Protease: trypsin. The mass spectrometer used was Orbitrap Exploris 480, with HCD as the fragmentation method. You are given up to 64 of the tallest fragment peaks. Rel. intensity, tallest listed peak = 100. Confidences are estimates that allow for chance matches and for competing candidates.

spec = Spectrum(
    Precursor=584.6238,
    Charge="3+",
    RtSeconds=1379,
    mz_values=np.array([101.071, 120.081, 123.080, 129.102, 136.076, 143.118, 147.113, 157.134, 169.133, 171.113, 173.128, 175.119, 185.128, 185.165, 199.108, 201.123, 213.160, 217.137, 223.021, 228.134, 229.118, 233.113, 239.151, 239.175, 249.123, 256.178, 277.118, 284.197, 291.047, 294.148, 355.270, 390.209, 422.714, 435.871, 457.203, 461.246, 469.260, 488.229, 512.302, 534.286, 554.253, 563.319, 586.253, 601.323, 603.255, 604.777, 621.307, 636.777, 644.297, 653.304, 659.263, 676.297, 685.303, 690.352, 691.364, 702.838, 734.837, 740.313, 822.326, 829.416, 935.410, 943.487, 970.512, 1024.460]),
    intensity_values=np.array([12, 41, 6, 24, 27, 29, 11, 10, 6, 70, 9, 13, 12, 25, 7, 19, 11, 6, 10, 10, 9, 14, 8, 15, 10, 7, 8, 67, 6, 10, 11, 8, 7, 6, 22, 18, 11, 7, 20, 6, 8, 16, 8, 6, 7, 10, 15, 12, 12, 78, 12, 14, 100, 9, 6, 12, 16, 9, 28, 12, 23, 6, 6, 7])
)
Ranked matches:
#1 VALVPTM[+15.9949]GNLHDGHM[+15.9949]K | 99%
Elemental formula: C74H122N22O23S2 | Calculated monoisotopic mass: 1750.8495 Da | Share of listed intensity explained: 48% | Bond coverage: 11 of 15 | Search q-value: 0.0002 | Observed mass: 1750.850 Da
Peak labels: {"147.113": "y1+", "294.148": "y2+", "488.229": "y4+", "603.255": "y5+", "740.313": "y6+", "1024.460": "y9+", "586.253": "y10++", "636.777": "y11++", "685.303": "y12++", "734.837": "y13++", "171.113": "b2+", "284.197": "b3+", "129.102": "y1-H2O+", "277.118": "y2-NH3+", "554.253": "y10-CH4SO++", "604.777": "y11-CH4SO++", "653.304": "y12-CH4SO++", "676.297": "y12-H2O++", "702.838": "y13-CH4SO++", "143.118": "a2+"}